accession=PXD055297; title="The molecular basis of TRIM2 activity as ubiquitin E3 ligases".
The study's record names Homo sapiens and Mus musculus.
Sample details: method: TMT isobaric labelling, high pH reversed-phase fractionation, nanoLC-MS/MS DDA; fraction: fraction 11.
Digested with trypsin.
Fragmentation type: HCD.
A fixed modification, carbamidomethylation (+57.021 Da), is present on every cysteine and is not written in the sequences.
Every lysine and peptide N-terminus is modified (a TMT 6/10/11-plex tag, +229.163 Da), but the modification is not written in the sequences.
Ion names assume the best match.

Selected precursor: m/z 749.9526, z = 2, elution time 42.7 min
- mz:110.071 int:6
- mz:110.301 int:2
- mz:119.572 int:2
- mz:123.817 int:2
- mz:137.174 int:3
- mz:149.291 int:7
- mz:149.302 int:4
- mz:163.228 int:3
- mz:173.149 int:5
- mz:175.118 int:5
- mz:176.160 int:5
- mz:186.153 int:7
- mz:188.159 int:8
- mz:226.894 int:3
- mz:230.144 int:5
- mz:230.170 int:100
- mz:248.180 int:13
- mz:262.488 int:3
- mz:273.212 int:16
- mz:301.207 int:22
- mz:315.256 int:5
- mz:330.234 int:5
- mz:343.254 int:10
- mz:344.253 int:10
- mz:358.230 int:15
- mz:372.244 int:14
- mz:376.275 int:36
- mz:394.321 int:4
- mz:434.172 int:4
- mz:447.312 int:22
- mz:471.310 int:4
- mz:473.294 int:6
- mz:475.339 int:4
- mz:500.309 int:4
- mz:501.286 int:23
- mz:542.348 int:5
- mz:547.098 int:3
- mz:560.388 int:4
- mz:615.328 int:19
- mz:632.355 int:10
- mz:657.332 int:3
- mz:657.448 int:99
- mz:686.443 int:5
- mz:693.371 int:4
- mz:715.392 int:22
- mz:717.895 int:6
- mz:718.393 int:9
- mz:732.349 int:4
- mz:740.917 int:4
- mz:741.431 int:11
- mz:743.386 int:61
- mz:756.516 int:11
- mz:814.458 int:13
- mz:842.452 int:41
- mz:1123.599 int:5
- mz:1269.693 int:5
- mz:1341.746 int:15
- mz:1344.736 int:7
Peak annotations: 376.275 -> y1; 447.312 -> y2; 657.448 -> y4; 756.516 -> y5; 301.207 -> b1; 372.244 -> b2; 501.286 -> b3; 615.328 -> b4; 743.386 -> b5; 842.452 -> b6; 273.212 -> a1; 344.253 -> a2; 473.294 -> a3; 715.392 -> a5; 814.458 -> a6; 741.431 -> parent-NH3^2; 230.170 -> intact tag
Ranked matches:
  AAENQVPLAK - 99%
Modified residues: only the fixed ones
Formula: C61[13C]8H117N15[15N]2O19
Calculated monoisotopic mass: 1497.8921 Da
Precursor mass error: -1.0 ppm
Explained intensity: 70%
Backbone bonds with an ion: 8 of 9
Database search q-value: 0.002
Stretches of unproven order: P7-L8